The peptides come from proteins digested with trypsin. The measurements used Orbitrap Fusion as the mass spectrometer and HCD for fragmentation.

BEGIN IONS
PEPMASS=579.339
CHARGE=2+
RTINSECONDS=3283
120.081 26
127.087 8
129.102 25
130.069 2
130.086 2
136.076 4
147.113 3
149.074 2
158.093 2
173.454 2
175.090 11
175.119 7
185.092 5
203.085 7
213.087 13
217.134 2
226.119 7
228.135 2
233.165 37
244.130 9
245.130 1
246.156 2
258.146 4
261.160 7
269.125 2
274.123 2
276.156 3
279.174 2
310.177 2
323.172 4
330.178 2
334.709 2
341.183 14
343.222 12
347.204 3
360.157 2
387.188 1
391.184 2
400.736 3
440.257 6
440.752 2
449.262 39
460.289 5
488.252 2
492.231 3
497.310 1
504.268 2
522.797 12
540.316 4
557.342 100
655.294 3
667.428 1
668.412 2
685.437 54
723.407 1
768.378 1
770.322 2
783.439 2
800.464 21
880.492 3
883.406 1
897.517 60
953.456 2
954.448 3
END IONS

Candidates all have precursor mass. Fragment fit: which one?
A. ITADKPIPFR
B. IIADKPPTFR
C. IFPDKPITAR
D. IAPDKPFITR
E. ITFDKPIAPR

C - IFPDKPITAR.

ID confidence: 99%
Matched peaks: 557.34 is y5, 897.52 is y8, 685.44 is y6, 449.26 is y8^2, 233.17 is a2, 120.08 is Imm-F, 800.46 is y7, 341.18 is b6-NH3^2, 213.09 is int. PD, 522.80 is y9^2, 343.22 is y6^2, 244.13 is int. DK, 175.12 is y1, 261.16 is b2, 440.26 is y8-H2O^2, 185.09 is int. PD-CO, 460.29 is y4, 540.32 is y5-NH3, 347.20 is y3, 880.49 is y8-NH3, 400.74 is y7^2, 668.41 is y6-NH3, 279.17 is y5^2, 330.18 is y3-NH3, 217.13 is int. FP-CO, 488.25 is int. FPDK, 334.71 is y6-NH3^2, 360.16 is int. FPD, 246.16 is y2, 440.75 is y8-NH3^2, 158.09 is y1-NH3, 783.44 is y7-NH3, 245.13 is int. FP, 667.43 is y6-H2O